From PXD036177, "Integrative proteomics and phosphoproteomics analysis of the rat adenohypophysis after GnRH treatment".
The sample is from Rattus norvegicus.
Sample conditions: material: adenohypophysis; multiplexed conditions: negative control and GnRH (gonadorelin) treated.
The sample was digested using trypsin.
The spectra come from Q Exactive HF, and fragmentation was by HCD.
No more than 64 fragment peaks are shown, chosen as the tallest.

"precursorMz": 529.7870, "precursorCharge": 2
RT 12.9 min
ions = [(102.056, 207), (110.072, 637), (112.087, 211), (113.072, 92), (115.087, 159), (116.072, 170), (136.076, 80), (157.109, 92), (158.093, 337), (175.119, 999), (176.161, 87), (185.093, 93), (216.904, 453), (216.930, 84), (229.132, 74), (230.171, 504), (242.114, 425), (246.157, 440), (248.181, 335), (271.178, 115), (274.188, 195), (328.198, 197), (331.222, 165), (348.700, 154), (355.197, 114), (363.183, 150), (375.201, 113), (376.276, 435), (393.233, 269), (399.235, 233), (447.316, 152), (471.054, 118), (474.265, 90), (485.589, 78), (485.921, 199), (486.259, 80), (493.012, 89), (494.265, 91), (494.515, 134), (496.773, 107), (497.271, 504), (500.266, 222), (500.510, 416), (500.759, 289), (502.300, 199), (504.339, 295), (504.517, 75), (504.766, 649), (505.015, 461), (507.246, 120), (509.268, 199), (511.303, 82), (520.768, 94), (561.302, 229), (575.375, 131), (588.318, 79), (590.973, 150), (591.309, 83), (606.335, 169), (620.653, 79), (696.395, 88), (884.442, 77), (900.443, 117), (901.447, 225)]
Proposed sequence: (tmt)-SLHEMGR
How sure: weak, 55%
Lower-ranked matches: (tmt)-ELHSMGR (very weak, 5%); something else (weak, 40%)
Different peptides fit this precursor.
What each peak is (best match):
mz,ion
102.056,imm E
110.072,imm H
112.087,imm R-NH3
157.109,y1-H2O
158.093,y1-NH3
175.119,y1
230.171,cleaved tag
348.700,b4(2+)
363.183,y3
696.395,b4
884.442,b6